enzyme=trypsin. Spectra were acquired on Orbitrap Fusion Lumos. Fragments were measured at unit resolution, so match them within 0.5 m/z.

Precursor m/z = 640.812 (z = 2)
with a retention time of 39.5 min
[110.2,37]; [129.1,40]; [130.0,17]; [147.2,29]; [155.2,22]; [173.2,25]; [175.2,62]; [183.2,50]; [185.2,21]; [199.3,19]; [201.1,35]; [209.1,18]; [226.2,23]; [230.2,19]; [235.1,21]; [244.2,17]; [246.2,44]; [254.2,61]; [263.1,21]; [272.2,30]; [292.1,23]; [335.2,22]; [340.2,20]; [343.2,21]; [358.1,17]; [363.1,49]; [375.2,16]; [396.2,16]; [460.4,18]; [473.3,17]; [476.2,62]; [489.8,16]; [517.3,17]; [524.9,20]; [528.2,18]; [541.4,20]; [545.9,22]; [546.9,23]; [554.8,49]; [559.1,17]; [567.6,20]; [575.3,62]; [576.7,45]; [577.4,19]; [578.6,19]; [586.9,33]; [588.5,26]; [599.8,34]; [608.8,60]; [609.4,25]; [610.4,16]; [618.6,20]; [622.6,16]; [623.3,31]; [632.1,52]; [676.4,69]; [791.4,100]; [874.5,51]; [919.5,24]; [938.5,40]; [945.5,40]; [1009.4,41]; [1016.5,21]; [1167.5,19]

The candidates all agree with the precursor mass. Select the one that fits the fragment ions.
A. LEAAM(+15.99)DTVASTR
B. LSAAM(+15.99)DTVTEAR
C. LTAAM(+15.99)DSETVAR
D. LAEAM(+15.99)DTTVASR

B = LSAAM(+15.99)DTVTEAR. Totals of matched b and y ions: 4 for A, 15 for B, 4 for C and 4 for D.

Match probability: 0.99
Annotated peaks: [(173.2, "a2"), (175.2, "y1"), (183.2, "b2-H2O"), (201.1, "b2"), (244.2, "a3"), (246.2, "y2"), (254.2, "b3-H2O"), (272.2, "b3"), (343.2, "b4"), (358.1, "y3-NH3"), (375.2, "y3"), (396.2, "y7^2"), (476.2, "y4"), (575.3, "y5"), (632.1, "precursor-H2O^2"), (676.4, "y6"), (791.4, "y7"), (938.5, "y8"), (1009.4, "y9"), (1167.5, "y11")]